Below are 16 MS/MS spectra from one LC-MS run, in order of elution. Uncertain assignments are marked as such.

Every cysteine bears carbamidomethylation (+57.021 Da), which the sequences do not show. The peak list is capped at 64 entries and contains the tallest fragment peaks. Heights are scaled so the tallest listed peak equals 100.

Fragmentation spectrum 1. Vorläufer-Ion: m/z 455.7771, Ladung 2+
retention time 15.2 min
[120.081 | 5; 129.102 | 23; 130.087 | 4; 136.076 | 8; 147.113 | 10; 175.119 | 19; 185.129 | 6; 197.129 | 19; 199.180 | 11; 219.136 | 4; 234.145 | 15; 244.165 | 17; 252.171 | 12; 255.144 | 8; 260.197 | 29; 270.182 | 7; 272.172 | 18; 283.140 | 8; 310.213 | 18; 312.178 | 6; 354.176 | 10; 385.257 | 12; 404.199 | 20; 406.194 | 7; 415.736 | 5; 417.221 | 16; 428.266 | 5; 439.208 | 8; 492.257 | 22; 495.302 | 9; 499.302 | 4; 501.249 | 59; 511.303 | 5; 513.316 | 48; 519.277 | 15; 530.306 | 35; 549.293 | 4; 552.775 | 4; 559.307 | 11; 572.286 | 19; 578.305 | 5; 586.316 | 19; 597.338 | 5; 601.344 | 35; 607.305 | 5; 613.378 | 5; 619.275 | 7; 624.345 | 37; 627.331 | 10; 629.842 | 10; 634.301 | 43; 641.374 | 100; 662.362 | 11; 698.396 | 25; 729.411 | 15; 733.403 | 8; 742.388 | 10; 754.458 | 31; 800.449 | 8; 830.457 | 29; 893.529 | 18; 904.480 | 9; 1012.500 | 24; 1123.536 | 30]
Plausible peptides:
1. LPVAVAGAGR (prob. 40%)
Marked peaks:
[120.081 | 5 none; 129.102 | 23 none; 130.087 | 4 none; 136.076 | 8 none; 147.113 | 10 none; 175.119 | 19 y1; 185.129 | 6 none; 197.129 | 19 none; 199.180 | 11 none; 219.136 | 4 none; 234.145 | 15 none; 244.165 | 17 none; 252.171 | 12 none; 255.144 | 8 none; 260.197 | 29 none; 270.182 | 7 none; 272.172 | 18 none; 283.140 | 8 none; 310.213 | 18 b3; 312.178 | 6 none; 354.176 | 10 none; 385.257 | 12 none; 404.199 | 20 none; 406.194 | 7 none; 415.736 | 5 none; 417.221 | 16 none; 428.266 | 5 none; 439.208 | 8 none; 492.257 | 22 none; 495.302 | 9 none; 499.302 | 4 none; 501.249 | 59 none; 511.303 | 5 none; 513.316 | 48 none; 519.277 | 15 none; 530.306 | 35 y6; 549.293 | 4 none; 552.775 | 4 none; 559.307 | 11 none; 572.286 | 19 none; 578.305 | 5 none; 586.316 | 19 none; 597.338 | 5 none; 601.344 | 35 y7; 607.305 | 5 none; 613.378 | 5 none; 619.275 | 7 none; 624.345 | 37 none; 627.331 | 10 none; 629.842 | 10 none; 634.301 | 43 none; 641.374 | 100 none; 662.362 | 11 none; 698.396 | 25 none; 729.411 | 15 none; 733.403 | 8 none; 742.388 | 10 none; 754.458 | 31 none; 800.449 | 8 none; 830.457 | 29 none; 893.529 | 18 none; 904.480 | 9 none; 1012.500 | 24 none; 1123.536 | 30 none]

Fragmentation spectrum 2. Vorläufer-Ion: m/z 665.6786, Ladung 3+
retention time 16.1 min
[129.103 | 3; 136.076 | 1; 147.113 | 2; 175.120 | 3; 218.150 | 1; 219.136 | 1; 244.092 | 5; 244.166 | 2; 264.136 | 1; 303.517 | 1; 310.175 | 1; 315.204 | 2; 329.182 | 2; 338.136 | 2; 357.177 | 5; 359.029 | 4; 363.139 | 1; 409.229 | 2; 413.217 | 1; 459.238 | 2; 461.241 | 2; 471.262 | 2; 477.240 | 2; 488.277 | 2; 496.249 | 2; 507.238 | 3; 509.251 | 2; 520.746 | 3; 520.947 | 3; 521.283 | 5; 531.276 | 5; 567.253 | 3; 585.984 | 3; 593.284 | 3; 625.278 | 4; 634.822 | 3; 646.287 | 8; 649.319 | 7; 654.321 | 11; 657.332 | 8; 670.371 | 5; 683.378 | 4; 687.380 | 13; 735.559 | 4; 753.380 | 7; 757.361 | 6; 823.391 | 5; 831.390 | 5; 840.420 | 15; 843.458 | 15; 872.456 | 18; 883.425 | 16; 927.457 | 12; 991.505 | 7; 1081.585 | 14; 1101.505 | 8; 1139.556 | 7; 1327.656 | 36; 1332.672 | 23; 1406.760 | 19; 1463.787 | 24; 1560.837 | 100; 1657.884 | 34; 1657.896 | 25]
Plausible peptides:
1. AGGVPPAHRPGASGPAYGTFK (prob. 30%)
Marked peaks:
[129.103 | 3 y1-H2O; 136.076 | 1 immonium Y; 147.113 | 2 y1; 175.120 | 3 none; 218.150 | 1 none; 219.136 | 1 none; 244.092 | 5 none; 244.166 | 2 none; 264.136 | 1 none; 303.517 | 1 none; 310.175 | 1 none; 315.204 | 2 none; 329.182 | 2 none; 338.136 | 2 none; 357.177 | 5 none; 359.029 | 4 none; 363.139 | 1 none; 409.229 | 2 none; 413.217 | 1 none; 459.238 | 2 none; 461.241 | 2 none; 471.262 | 2 none; 477.240 | 2 none; 488.277 | 2 none; 496.249 | 2 none; 507.238 | 3 none; 509.251 | 2 none; 520.746 | 3 none; 520.947 | 3 none; 521.283 | 5 none; 531.276 | 5 none; 567.253 | 3 none; 585.984 | 3 none; 593.284 | 3 none; 625.278 | 4 none; 634.822 | 3 none; 646.287 | 8 none; 649.319 | 7 none; 654.321 | 11 none; 657.332 | 8 none; 670.371 | 5 none; 683.378 | 4 none; 687.380 | 13 none; 735.559 | 4 none; 753.380 | 7 none; 757.361 | 6 none; 823.391 | 5 y8-NH3; 831.390 | 5 none; 840.420 | 15 y8; 843.458 | 15 b9; 872.456 | 18 none; 883.425 | 16 none; 927.457 | 12 y9; 991.505 | 7 none; 1081.585 | 14 none; 1101.505 | 8 none; 1139.556 | 7 none; 1327.656 | 36 none; 1332.672 | 23 none; 1406.760 | 19 none; 1463.787 | 24 none; 1560.837 | 100 none; 1657.884 | 34 none; 1657.896 | 25 none]

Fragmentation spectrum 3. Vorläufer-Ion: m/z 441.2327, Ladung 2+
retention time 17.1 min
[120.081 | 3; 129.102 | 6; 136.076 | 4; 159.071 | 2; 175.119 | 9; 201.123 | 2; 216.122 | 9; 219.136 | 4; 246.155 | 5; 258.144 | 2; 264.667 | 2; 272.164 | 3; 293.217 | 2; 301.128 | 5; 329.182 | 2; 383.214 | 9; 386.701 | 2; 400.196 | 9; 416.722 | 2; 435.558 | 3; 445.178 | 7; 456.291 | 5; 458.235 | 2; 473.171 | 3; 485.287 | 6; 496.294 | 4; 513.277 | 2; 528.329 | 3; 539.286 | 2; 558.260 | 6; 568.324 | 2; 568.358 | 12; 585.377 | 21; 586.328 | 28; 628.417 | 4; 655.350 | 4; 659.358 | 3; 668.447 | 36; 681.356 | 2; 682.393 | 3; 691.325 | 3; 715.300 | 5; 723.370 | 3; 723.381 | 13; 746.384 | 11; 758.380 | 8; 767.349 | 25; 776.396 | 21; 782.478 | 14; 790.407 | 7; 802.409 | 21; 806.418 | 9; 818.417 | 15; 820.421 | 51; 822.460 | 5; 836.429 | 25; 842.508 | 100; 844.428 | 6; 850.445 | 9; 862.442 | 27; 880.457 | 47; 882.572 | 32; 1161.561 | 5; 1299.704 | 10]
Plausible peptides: no peptide assigned

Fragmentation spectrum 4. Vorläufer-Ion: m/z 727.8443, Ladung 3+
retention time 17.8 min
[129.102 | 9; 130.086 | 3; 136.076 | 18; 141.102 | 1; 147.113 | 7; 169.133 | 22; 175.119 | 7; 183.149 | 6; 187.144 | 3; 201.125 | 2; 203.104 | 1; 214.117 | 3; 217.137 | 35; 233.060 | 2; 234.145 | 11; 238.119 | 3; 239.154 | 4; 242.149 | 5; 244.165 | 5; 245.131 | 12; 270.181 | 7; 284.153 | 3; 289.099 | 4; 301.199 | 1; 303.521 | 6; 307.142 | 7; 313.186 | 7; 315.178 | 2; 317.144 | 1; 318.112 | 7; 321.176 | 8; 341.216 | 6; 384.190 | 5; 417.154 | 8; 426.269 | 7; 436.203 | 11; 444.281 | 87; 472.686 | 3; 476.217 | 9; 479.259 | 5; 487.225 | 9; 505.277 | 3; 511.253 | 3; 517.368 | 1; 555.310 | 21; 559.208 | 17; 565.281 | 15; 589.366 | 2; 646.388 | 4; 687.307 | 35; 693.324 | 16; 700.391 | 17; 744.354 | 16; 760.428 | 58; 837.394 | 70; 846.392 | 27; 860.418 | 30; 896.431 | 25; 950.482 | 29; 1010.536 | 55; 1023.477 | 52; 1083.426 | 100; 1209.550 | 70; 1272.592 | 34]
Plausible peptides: unassigned

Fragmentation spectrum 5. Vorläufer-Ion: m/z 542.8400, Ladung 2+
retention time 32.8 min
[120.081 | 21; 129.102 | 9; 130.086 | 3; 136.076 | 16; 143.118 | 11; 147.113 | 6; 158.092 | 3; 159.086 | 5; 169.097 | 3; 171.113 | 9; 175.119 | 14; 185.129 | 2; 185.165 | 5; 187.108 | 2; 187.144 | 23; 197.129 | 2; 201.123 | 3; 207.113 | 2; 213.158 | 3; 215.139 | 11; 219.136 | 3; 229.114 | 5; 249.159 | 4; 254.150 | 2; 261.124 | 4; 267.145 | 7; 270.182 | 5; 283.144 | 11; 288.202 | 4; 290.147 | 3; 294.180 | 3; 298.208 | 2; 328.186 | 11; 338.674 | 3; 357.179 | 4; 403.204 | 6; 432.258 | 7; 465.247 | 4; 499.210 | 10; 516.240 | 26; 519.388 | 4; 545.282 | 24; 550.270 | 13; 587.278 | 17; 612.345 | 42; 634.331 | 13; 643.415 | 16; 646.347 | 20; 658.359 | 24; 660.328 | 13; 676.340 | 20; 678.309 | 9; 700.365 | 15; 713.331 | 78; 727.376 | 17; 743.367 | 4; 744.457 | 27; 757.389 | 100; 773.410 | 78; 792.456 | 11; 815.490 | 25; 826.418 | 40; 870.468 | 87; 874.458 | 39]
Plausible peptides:
1. AVVATAQALLK (prob. 65%)
Marked peaks:
[120.081 | 21 none; 129.102 | 9 y1-H2O; 130.086 | 3 y1-NH3; 136.076 | 16 none; 143.118 | 11 a2; 147.113 | 6 y1; 158.092 | 3 none; 159.086 | 5 none; 169.097 | 3 none; 171.113 | 9 b2; 175.119 | 14 none; 185.129 | 2 none; 185.165 | 5 none; 187.108 | 2 none; 187.144 | 23 none; 197.129 | 2 none; 201.123 | 3 none; 207.113 | 2 none; 213.158 | 3 none; 215.139 | 11 none; 219.136 | 3 none; 229.114 | 5 none; 249.159 | 4 none; 254.150 | 2 none; 261.124 | 4 none; 267.145 | 7 none; 270.182 | 5 b3; 283.144 | 11 none; 288.202 | 4 none; 290.147 | 3 none; 294.180 | 3 none; 298.208 | 2 none; 328.186 | 11 none; 338.674 | 3 none; 357.179 | 4 none; 403.204 | 6 none; 432.258 | 7 none; 465.247 | 4 none; 499.210 | 10 none; 516.240 | 26 none; 519.388 | 4 none; 545.282 | 24 none; 550.270 | 13 none; 587.278 | 17 none; 612.345 | 42 none; 634.331 | 13 none; 643.415 | 16 y6; 646.347 | 20 none; 658.359 | 24 none; 660.328 | 13 none; 676.340 | 20 none; 678.309 | 9 none; 700.365 | 15 none; 713.331 | 78 none; 727.376 | 17 none; 743.367 | 4 none; 744.457 | 27 y7; 757.389 | 100 none; 773.410 | 78 none; 792.456 | 11 none; 815.490 | 25 y8; 826.418 | 40 none; 870.468 | 87 none; 874.458 | 39 none]
Likely co-fragmented peptide: TLLGLAPEDR, 2+, precursor 542.81. Ions: 175.119: y1, 215.139: b2, 290.147: y2, 516.240: y4, 587.278: y5, 700.365: y6, 870.468: y8

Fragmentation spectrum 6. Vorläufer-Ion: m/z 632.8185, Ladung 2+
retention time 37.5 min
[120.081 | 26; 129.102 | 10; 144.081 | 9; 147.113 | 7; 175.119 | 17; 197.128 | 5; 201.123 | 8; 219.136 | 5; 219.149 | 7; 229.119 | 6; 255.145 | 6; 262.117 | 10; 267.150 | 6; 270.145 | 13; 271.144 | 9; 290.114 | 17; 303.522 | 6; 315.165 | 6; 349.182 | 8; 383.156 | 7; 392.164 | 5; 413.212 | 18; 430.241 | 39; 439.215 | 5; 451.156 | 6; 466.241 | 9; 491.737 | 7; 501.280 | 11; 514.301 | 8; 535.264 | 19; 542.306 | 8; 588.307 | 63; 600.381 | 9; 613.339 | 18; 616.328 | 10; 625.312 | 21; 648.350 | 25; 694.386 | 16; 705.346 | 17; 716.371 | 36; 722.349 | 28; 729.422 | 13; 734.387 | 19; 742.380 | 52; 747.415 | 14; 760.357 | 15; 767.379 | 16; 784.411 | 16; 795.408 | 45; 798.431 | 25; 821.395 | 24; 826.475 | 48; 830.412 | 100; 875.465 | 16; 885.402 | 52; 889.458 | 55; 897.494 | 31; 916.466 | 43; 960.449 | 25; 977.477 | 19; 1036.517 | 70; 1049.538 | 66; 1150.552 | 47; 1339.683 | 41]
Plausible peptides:
1. EVFFEANGVPR (prob. 90%)
Bond coverage: 6 of 10
Marked peaks:
[120.081 | 26 immonium F; 129.102 | 10 none; 144.081 | 9 none; 147.113 | 7 none; 175.119 | 17 y1; 197.128 | 5 none; 201.123 | 8 a2; 219.136 | 5 none; 219.149 | 7 none; 229.119 | 6 b2; 255.145 | 6 y2-NH3; 262.117 | 10 none; 267.150 | 6 none; 270.145 | 13 none; 271.144 | 9 none; 290.114 | 17 none; 303.522 | 6 none; 315.165 | 6 none; 349.182 | 8 none; 383.156 | 7 none; 392.164 | 5 none; 413.212 | 18 none; 430.241 | 39 none; 439.215 | 5 none; 451.156 | 6 none; 466.241 | 9 none; 491.737 | 7 none; 501.280 | 11 none; 514.301 | 8 none; 535.264 | 19 none; 542.306 | 8 y5; 588.307 | 63 none; 600.381 | 9 none; 613.339 | 18 y6; 616.328 | 10 none; 625.312 | 21 none; 648.350 | 25 none; 694.386 | 16 none; 705.346 | 17 none; 716.371 | 36 none; 722.349 | 28 none; 729.422 | 13 none; 734.387 | 19 none; 742.380 | 52 y7; 747.415 | 14 none; 760.357 | 15 none; 767.379 | 16 none; 784.411 | 16 none; 795.408 | 45 none; 798.431 | 25 none; 821.395 | 24 none; 826.475 | 48 none; 830.412 | 100 none; 875.465 | 16 none; 885.402 | 52 none; 889.458 | 55 y8; 897.494 | 31 none; 916.466 | 43 none; 960.449 | 25 none; 977.477 | 19 none; 1036.517 | 70 y9; 1049.538 | 66 none; 1150.552 | 47 none; 1339.683 | 41 none]

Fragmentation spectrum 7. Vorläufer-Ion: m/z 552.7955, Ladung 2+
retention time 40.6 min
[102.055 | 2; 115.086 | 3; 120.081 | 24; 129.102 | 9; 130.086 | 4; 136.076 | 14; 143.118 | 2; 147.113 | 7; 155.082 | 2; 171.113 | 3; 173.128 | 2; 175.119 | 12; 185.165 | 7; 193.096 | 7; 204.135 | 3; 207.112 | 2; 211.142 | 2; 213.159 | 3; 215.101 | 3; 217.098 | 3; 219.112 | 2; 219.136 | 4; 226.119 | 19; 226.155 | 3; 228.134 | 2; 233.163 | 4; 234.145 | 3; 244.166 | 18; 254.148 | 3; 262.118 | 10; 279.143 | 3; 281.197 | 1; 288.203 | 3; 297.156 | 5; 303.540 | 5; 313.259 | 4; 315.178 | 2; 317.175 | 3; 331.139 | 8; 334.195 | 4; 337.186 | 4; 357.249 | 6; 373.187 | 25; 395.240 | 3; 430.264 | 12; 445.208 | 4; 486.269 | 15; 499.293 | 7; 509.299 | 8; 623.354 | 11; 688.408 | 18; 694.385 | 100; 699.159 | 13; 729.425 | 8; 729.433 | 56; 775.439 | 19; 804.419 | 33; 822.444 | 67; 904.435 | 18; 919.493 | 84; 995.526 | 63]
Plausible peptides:
1. GGFNPQFLPK (prob. 80%)
Marked peaks:
[102.055 | 2 none; 115.086 | 3 none; 120.081 | 24 immonium F; 129.102 | 9 y1-H2O; 130.086 | 4 y1-NH3; 136.076 | 14 none; 143.118 | 2 none; 147.113 | 7 y1; 155.082 | 2 none; 171.113 | 3 none; 173.128 | 2 none; 175.119 | 12 none; 185.165 | 7 none; 193.096 | 7 none; 204.135 | 3 none; 207.112 | 2 none; 211.142 | 2 none; 213.159 | 3 none; 215.101 | 3 none; 217.098 | 3 none; 219.112 | 2 none; 219.136 | 4 none; 226.119 | 19 none; 226.155 | 3 y2-H2O; 228.134 | 2 none; 233.163 | 4 none; 234.145 | 3 none; 244.166 | 18 y2; 254.148 | 3 none; 262.118 | 10 b3; 279.143 | 3 none; 281.197 | 1 none; 288.203 | 3 none; 297.156 | 5 none; 303.540 | 5 none; 313.259 | 4 none; 315.178 | 2 none; 317.175 | 3 none; 331.139 | 8 none; 334.195 | 4 none; 337.186 | 4 none; 357.249 | 6 y3; 373.187 | 25 none; 395.240 | 3 none; 430.264 | 12 none; 445.208 | 4 none; 486.269 | 15 none; 499.293 | 7 none; 509.299 | 8 none; 623.354 | 11 none; 688.408 | 18 none; 694.385 | 100 none; 699.159 | 13 none; 729.425 | 8 none; 729.433 | 56 y6; 775.439 | 19 none; 804.419 | 33 none; 822.444 | 67 none; 904.435 | 18 none; 919.493 | 84 none; 995.526 | 63 none]

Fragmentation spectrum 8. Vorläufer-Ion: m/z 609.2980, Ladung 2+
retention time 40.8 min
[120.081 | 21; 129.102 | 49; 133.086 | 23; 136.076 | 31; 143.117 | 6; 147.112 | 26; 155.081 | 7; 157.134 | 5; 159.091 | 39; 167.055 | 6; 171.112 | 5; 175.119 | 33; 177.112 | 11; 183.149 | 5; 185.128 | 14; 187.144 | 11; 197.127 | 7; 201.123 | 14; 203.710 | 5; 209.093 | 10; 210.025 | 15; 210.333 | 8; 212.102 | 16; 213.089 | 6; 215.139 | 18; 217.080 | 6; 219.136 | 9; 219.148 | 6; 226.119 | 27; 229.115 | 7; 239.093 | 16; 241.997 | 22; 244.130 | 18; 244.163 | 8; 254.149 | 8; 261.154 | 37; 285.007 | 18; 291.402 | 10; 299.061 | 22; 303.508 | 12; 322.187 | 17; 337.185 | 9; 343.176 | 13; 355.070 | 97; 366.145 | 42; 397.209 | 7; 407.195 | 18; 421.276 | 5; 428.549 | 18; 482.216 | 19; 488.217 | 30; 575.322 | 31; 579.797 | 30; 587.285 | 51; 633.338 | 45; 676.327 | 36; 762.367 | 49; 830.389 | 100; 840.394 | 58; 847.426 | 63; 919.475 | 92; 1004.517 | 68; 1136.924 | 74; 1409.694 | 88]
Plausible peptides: no peptide assigned

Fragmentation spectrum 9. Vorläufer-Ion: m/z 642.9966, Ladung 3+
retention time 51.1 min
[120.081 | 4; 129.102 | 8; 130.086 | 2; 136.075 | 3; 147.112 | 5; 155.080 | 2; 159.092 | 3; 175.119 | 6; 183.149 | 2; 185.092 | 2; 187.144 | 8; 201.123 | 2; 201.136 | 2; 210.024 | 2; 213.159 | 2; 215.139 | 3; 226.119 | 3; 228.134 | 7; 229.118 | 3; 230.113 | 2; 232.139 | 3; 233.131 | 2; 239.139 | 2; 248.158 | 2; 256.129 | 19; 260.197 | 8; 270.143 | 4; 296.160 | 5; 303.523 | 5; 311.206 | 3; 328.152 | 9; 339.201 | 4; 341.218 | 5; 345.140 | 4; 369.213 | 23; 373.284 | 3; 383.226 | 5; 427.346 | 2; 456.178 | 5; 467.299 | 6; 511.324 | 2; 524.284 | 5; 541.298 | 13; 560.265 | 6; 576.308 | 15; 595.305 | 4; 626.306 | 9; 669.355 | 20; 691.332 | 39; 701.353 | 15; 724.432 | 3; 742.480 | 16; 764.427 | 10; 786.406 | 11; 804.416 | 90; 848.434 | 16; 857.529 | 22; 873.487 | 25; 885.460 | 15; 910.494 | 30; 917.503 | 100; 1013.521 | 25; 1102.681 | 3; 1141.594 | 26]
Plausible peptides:
1. TLQTNEVQQALNHAGFR (prob. 60%)
Marked peaks:
[120.081 | 4 immonium F; 129.102 | 8 none; 130.086 | 2 none; 136.075 | 3 none; 147.112 | 5 none; 155.080 | 2 none; 159.092 | 3 none; 175.119 | 6 y1; 183.149 | 2 none; 185.092 | 2 none; 187.144 | 8 a2; 201.123 | 2 none; 201.136 | 2 none; 210.024 | 2 none; 213.159 | 2 none; 215.139 | 3 b2; 226.119 | 3 none; 228.134 | 7 none; 229.118 | 3 none; 230.113 | 2 none; 232.139 | 3 none; 233.131 | 2 none; 239.139 | 2 none; 248.158 | 2 none; 256.129 | 19 none; 260.197 | 8 none; 270.143 | 4 none; 296.160 | 5 none; 303.523 | 5 none; 311.206 | 3 none; 328.152 | 9 none; 339.201 | 4 none; 341.218 | 5 none; 345.140 | 4 none; 369.213 | 23 none; 373.284 | 3 none; 383.226 | 5 none; 427.346 | 2 none; 456.178 | 5 none; 467.299 | 6 none; 511.324 | 2 none; 524.284 | 5 none; 541.298 | 13 none; 560.265 | 6 none; 576.308 | 15 none; 595.305 | 4 none; 626.306 | 9 none; 669.355 | 20 none; 691.332 | 39 none; 701.353 | 15 y6; 724.432 | 3 none; 742.480 | 16 none; 764.427 | 10 none; 786.406 | 11 b7; 804.416 | 90 none; 848.434 | 16 none; 857.529 | 22 none; 873.487 | 25 none; 885.460 | 15 y8; 910.494 | 30 none; 917.503 | 100 none; 1013.521 | 25 y9; 1102.681 | 3 none; 1141.594 | 26 y10]

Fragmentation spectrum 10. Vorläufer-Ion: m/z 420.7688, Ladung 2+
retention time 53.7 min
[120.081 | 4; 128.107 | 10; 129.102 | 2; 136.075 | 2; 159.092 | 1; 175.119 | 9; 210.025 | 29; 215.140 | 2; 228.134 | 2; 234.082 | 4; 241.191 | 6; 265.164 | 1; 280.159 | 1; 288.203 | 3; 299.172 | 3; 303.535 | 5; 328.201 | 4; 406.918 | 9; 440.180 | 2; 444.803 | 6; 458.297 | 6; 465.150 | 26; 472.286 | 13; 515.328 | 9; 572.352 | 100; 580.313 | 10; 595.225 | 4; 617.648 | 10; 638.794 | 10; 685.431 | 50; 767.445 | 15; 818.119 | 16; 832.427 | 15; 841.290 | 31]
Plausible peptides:
1. [Acetyl]-LLLVNAR (prob. 35%)
Marked peaks:
[120.081 | 4 none; 128.107 | 10 a1; 129.102 | 2 none; 136.075 | 2 none; 159.092 | 1 none; 175.119 | 9 y1; 210.025 | 29 none; 215.140 | 2 none; 228.134 | 2 none; 234.082 | 4 none; 241.191 | 6 a2; 265.164 | 1 none; 280.159 | 1 none; 288.203 | 3 none; 299.172 | 3 none; 303.535 | 5 none; 328.201 | 4 none; 406.918 | 9 none; 440.180 | 2 none; 444.803 | 6 none; 458.297 | 6 none; 465.150 | 26 none; 472.286 | 13 none; 515.328 | 9 none; 572.352 | 100 y5; 580.313 | 10 none; 595.225 | 4 none; 617.648 | 10 none; 638.794 | 10 none; 685.431 | 50 y6; 767.445 | 15 none; 818.119 | 16 none; 832.427 | 15 none; 841.290 | 31 none]

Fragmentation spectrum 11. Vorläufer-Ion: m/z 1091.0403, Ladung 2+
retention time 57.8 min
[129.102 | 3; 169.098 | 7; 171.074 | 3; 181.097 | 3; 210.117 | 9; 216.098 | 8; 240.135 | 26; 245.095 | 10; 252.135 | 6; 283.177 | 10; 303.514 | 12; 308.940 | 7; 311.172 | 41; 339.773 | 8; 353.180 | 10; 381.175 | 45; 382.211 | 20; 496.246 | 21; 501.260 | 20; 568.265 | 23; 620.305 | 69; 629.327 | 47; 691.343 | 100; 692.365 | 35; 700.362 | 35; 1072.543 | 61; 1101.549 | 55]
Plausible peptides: no reliable match

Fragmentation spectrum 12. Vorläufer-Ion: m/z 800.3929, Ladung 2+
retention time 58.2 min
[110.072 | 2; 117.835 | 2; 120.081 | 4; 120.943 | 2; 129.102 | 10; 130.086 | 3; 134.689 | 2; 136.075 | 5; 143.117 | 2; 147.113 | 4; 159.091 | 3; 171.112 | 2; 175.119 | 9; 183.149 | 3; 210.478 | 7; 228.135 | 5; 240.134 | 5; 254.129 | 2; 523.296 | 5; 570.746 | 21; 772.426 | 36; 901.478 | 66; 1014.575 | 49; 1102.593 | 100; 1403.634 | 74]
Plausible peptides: none found

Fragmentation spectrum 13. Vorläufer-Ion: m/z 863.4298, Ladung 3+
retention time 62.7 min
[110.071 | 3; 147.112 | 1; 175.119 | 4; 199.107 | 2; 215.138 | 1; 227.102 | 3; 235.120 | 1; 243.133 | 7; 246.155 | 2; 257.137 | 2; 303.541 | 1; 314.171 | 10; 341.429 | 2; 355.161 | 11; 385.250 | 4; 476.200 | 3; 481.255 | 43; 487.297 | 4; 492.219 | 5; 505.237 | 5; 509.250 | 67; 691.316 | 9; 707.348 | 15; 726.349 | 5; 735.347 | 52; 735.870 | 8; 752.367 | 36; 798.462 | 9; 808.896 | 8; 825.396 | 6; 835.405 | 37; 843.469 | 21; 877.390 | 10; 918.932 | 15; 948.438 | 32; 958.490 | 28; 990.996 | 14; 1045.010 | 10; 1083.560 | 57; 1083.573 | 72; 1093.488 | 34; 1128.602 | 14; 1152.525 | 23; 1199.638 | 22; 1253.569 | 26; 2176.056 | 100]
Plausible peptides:
1. LEAVPELGYFPSSDPPRGEVCIR (prob. 80%)
Marked peaks:
[110.071 | 3 none; 147.112 | 1 none; 175.119 | 4 y1; 199.107 | 2 none; 215.138 | 1 a2; 227.102 | 3 none; 235.120 | 1 none; 243.133 | 7 b2; 246.155 | 2 none; 257.137 | 2 none; 303.541 | 1 none; 314.171 | 10 b3; 341.429 | 2 none; 355.161 | 11 none; 385.250 | 4 none; 476.200 | 3 none; 481.255 | 43 none; 487.297 | 4 none; 492.219 | 5 none; 505.237 | 5 none; 509.250 | 67 none; 691.316 | 9 none; 707.348 | 15 none; 726.349 | 5 y13-H2O^2; 735.347 | 52 none; 735.870 | 8 none; 752.367 | 36 none; 798.462 | 9 none; 808.896 | 8 y14^2; 825.396 | 6 none; 835.405 | 37 none; 843.469 | 21 none; 877.390 | 10 none; 918.932 | 15 y16^2; 948.438 | 32 none; 958.490 | 28 none; 990.996 | 14 none; 1045.010 | 10 none; 1083.560 | 57 none; 1083.573 | 72 y9; 1093.488 | 34 none; 1128.602 | 14 none; 1152.525 | 23 none; 1199.638 | 22 none; 1253.569 | 26 none; 2176.056 | 100 y19]
Likely co-fragmented peptide: VIGQEAAVDAVADAIQR, 2+, precursor 863.46. Ions: 487.297: y4, 843.469: y8, 958.490: y9, 1128.602: y11, 1199.638: y12

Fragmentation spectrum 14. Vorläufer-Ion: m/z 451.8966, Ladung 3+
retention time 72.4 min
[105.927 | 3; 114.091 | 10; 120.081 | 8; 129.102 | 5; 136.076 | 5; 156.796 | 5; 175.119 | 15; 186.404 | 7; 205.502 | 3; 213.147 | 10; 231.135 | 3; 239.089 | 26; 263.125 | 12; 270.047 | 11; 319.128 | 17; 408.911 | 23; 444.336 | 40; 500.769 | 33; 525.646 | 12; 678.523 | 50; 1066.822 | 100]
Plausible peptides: not identified

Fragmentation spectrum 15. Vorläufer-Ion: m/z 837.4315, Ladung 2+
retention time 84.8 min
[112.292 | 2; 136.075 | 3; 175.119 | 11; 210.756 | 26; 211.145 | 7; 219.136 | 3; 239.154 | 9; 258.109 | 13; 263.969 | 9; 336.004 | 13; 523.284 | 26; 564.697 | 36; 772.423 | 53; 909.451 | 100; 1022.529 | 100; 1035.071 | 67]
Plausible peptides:
1. [Gln->pyro-Glu]-QAVIQELTTMSGGTVR (prob. 65%)
Marked peaks:
[112.292 | 2 none; 136.075 | 3 none; 175.119 | 11 y1; 210.756 | 26 none; 211.145 | 7 none; 219.136 | 3 none; 239.154 | 9 none; 258.109 | 13 QE internal; 263.969 | 9 none; 336.004 | 13 none; 523.284 | 26 b5; 564.697 | 36 none; 772.423 | 53 none; 909.451 | 100 y9; 1022.529 | 100 y10; 1035.071 | 67 none]

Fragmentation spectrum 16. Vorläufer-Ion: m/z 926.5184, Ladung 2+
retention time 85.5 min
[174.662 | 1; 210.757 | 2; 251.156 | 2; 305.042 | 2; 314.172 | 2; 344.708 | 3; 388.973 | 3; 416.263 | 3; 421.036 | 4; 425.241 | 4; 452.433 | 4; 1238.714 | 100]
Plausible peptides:
1. ELAASAAPGLAASAAAIIAGR (prob. 60%)
Marked peaks:
[174.662 | 1 none; 210.757 | 2 none; 251.156 | 2 none; 305.042 | 2 none; 314.172 | 2 b3; 344.708 | 3 none; 388.973 | 3 none; 416.263 | 3 y4; 421.036 | 4 none; 425.241 | 4 none; 452.433 | 4 none; 1238.714 | 100 y14]

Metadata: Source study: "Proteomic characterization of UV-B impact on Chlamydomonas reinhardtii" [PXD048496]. The sample was sourced from Chlamydomonas reinhardtii. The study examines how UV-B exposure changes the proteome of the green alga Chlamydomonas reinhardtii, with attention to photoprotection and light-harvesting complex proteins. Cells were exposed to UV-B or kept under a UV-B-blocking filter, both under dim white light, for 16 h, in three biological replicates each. The sample: material: cells, membrane-enriched pellet; treatment: control (UV-B blocked); time: 16 h; medium: High Salt Medium. Proteins were proteolysed with trypsin. Acquisition was done on Q Exactive HF.